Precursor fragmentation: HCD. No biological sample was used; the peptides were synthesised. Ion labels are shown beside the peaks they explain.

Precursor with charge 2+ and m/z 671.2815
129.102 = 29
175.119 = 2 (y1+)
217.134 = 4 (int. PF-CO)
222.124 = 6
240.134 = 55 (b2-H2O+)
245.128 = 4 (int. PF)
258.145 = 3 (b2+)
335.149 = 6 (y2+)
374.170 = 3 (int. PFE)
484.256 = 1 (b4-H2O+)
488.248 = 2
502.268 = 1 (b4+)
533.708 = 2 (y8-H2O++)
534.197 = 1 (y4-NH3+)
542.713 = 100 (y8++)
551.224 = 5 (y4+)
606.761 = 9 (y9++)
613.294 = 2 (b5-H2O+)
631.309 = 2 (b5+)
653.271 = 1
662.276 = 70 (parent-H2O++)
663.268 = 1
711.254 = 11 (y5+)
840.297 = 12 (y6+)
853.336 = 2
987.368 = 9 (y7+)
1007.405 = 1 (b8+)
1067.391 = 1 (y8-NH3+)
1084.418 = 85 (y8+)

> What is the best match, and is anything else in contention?
- EKPFEC[Carbamidomethyl]SEC[Carbamidomethyl]R, 0.99

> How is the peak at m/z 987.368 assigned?
The peak at m/z 987.368 is assigned to y7+, which represents the last 7 residues (FECSECR), charge 1+.